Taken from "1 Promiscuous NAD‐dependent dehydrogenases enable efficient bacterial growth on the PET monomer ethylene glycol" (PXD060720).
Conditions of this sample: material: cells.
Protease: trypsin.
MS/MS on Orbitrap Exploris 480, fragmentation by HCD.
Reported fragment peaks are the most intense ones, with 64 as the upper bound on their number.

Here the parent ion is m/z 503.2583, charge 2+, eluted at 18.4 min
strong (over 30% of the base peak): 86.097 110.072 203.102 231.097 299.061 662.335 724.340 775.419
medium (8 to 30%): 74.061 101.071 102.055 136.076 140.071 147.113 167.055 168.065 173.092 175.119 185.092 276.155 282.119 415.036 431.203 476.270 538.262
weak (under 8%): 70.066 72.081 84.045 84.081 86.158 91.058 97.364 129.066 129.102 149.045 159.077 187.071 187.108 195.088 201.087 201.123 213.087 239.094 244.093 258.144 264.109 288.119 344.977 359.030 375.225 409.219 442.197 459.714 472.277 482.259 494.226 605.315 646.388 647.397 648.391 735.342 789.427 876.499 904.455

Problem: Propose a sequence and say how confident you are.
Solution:
1) TELGETVEK | 99%

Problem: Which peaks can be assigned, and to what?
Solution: {"72.081": "imm. V", "74.061": "a1", "84.045": "imm. E-H2O", "84.081": "imm. K-NH3", "86.097": "imm. L/I", "102.055": "imm. E", "129.102": "y1-H2O", "147.113": "y1", "159.077": "internal GE-CO", "187.071": "internal GE", "201.123": "internal TV", "203.102": "a2", "213.087": "b2-H2O", "231.097": "b2", "258.144": "y2-H2O", "276.155": "y2", "288.119": "internal GET", "375.225": "y3", "476.270": "y4", "605.315": "y5", "662.335": "y6", "775.419": "y7", "904.455": "y8"}